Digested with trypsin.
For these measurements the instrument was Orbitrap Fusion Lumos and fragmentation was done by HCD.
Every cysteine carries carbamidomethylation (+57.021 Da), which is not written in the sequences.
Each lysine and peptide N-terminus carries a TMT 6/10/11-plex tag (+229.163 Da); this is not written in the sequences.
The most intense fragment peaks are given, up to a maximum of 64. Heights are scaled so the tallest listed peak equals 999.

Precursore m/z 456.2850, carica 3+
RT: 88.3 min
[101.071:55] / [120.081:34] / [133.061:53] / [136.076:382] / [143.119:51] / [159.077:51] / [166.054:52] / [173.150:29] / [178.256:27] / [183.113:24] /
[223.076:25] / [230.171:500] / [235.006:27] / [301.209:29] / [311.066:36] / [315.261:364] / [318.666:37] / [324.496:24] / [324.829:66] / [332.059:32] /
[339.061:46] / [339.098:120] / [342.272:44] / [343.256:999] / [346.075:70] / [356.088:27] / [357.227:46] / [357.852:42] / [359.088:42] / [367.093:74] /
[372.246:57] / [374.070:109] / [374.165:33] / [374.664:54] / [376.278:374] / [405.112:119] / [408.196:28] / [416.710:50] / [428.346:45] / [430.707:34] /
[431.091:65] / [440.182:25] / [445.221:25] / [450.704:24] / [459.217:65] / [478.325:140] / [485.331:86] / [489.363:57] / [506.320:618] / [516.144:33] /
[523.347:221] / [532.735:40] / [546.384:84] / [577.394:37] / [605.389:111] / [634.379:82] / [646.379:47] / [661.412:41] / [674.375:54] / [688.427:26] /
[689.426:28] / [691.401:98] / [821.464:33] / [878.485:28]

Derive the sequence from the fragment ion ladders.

The uncharged mass of the precursor at m/z 456.2850 (3+) is 1365.833 Da.

The y series goes from the C-terminus, and its starting value is water plus a proton (19.018):
y1 376.278: +357.260 = K(+229.16)
y2 489.363: +113.085 = L/I
y3 546.384: +57.021 = G
y4 661.412: +115.028 = D
Whole peptide (MH+) minus the last y ion: 705.43 = a gap (residues unknown)

b series from the N-terminal end, starting value H+ (1.007):
b1 343.256: +342.249 = L/I with the terminal +229.16
b2 506.320: +163.064 = Y
b3 605.389: +99.069 = V
b5 821.464: +216.075 = a gap consistent with D + T, or E + S
b6 878.485: +57.021 = G
Final b -> MH+ less water: 470.34 = a gap consistent with K(+229.16) + L/I

The complement of y 661.412 lies 101.05 from b 605.389: T

The spectrum matches IYVTDGLK, whose calculated mass is 1365.827 Da. Note that the steps do not separate L from I.

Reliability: 99%
Fragment matches: imm. Y 136.076, whole tag 230.171, a1 315.261, b1 343.256, y1 376.278, a2 478.325, y2 489.363, b2 506.320, y3 546.384, a3 577.394, b3 605.389, y4 661.412, b4-H2O 688.427, b5 821.464, b6 878.485